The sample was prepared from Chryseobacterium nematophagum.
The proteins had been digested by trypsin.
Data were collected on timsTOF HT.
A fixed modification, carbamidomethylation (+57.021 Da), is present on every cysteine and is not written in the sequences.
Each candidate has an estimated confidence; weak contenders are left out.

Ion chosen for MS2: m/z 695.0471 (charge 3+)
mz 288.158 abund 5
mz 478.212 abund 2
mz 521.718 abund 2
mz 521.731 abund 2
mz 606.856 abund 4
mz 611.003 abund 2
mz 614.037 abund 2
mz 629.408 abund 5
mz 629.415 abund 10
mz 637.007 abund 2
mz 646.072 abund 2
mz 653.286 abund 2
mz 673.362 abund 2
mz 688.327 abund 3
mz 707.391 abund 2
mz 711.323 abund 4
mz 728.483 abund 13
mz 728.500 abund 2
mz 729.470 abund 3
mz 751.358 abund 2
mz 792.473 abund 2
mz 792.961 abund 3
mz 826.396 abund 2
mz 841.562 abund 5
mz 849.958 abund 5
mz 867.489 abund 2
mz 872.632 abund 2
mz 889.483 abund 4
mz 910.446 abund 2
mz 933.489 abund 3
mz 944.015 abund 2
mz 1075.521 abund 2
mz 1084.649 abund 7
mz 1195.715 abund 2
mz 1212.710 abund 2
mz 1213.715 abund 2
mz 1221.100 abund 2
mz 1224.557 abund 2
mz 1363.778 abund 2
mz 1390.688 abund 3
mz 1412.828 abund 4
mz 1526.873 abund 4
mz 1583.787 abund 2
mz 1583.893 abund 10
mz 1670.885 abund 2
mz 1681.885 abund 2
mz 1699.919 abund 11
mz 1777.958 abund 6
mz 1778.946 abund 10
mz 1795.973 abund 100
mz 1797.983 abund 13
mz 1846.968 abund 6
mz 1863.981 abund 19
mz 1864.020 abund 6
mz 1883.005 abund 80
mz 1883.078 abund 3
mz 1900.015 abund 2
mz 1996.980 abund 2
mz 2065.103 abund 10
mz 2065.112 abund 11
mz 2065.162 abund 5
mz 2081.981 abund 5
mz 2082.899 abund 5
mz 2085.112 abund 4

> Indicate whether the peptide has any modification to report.
No modification to report.

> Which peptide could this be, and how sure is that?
{"SLSPDGNSIQNEIVNVIRK": "very high"}

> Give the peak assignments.
y16 = 1795.973, y17 = 1883.005, y6 = 728.483, y14 = 1583.893, y16-NH3 = 1778.946, y9 = 1084.649, y16-H2O = 1777.958, y5 = 629.408, y7 = 841.562, y15^2 = 849.958, b3 = 288.158, y13 = 1526.873, y10^2 = 606.856, y12 = 1412.828, y16-H2O^2 = 889.483, y17-NH3^2 = 933.489, b7-H2O = 653.286, y15-NH3 = 1681.885, y10+i = 1213.715, y10 = 1212.710, b12-H2O = 1224.557

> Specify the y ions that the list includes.
y5, y6, y7, y9, y10, y12, y13, y14, y15, y16 and y17.

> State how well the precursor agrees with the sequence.
+6.0 ppm, based on a calculated m/z of 695.0429.

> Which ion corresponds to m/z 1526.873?
m/z 1526.873 is assigned as y13, that is, the last 13 residues (NSIQNEIVNVIRK), charge 1+.